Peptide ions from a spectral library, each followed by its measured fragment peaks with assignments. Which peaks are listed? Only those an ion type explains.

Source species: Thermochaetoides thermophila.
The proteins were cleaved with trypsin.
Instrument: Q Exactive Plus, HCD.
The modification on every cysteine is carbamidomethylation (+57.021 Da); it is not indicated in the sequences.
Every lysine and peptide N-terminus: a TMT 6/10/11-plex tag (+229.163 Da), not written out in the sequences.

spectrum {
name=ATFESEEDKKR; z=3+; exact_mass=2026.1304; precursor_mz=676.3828
|m/z|Intensität|Zuordnung|
|---:|---:|---:|
|175.119|11|y1+|
|230.170|22|cleaved tag|
|273.212|6|a1+|
|301.206|9|b1+|
|402.254|5|b2+|
|436.808|4|y3-NH3++|
|445.320|46|y3++|
|494.319|4|y4-NH3++|
|502.834|10|y4++|
|549.324|4|b3+|
|567.355|16|y5++|
|650.369|4|a4+|
|666.381|4|y7-H2O++|
|670.381|40|precursor-H2O+++|
|670.711|100|precursor-NH3+++|
|678.364|13|b4+|
|739.916|2|y8++|
|765.400|3|b5+|
|813.448|6|y9++|
|855.457|3|y10-NH3++|
|863.972|17|y10++|
|889.637|3|y3+|
|894.442|8|b6+|
|1023.482|5|b7+|
|1138.509|19|b8+|
}
Probability correct: 0.99